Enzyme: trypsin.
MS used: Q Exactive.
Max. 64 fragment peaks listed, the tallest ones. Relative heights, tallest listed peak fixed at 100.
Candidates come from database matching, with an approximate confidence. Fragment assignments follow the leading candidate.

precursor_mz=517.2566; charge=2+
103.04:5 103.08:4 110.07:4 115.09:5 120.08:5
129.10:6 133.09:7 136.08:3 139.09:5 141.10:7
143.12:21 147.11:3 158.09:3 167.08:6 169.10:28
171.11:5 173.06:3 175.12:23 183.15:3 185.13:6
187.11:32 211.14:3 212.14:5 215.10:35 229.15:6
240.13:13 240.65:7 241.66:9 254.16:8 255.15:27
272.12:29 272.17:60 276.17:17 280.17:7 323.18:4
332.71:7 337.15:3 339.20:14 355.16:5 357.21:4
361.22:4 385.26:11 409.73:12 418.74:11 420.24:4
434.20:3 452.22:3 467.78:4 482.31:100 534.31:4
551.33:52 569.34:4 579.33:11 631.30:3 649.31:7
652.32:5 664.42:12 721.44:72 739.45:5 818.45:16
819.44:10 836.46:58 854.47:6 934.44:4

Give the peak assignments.
175.12 y1, 272.17 y2, 385.26 y3, 482.31 y4, 241.66 y4(2+), 649.31 y5, 934.44 y8, 215.10 b2, 272.12 b3, 158.09 y1-NH3, 254.16 y2-H2O, 255.15 y2-NH3, 551.33 y5-H3PO4, 631.30 y5-H2O, 276.17 y5-H3PO4(2+), 664.42 y6-H3PO4, 332.71 y6-H3PO4(2+), 721.44 y7-H3PO4, 361.22 y7-H3PO4(2+), 836.46 y8-H3PO4, 418.74 y8-H3PO4(2+), 187.11 a2, 143.12 int. GL-CO, 171.11 int. GL, 173.06 int. DG, 183.15 int. PL-CO, 211.14 int. PL

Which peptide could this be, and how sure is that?
VDGLS(ph)PLPR
Match confidence: almost certain

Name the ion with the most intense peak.
The ion observed at m/z 482.31 is y4. It represents the last 4 residues (PLPR), charge 1+.